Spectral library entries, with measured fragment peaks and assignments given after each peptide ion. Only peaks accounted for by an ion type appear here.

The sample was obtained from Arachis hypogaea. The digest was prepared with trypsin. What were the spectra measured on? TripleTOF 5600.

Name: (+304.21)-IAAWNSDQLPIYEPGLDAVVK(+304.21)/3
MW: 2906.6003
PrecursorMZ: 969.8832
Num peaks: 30
136.08 16 immonium Y
155.08 18 int PG
159.09 14 immonium W
183.15 59 int LP-CO
211.15 44 int LP
268.17 16 int PGL
286.14 8 int GLD
293.11 17 int YE
305.21 23 tag ion
374.21 28 int PIY
390.30 10 a1
418.29 84 b1
451.32 75 y1
489.33 66 b2
503.25 30 int PIYE
550.38 57 y2
551.84 12 y8^2
560.37 100 b3
649.46 22 y3
718.45 9 a4
720.50 16 y4
746.45 39 b4
835.51 18 y5
860.50 23 b5
947.53 7 b6
1062.56 32 b7
1102.67 74 y8
1172.60 7 b8-H2O
1190.60 99 b8
1303.70 76 b9
P(correct): 99%

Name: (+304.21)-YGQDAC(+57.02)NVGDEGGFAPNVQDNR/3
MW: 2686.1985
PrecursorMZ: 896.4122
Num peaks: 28
175.12 23 y1
214.12 16 int NV
244.09 17 int QD
272.13 26 y2-NH3
289.16 98 y2
311.18 30 int PNV
404.19 30 y3
439.23 17 int PNVQ
468.28 75 b1
525.31 17 b2
532.25 56 y4
631.30 21 y5
653.36 42 b3
745.36 48 y6
768.39 70 b4
825.39 16 y7-NH3
839.43 52 b5
842.42 25 y7
913.45 100 y8
971.46 21 a6
999.46 24 b6
1060.50 40 y9
1113.49 78 b7
1117.53 21 y10
1174.56 52 y11
1212.57 37 b8
1384.64 24 b10
1475.66 38 y14
P(correct): 99%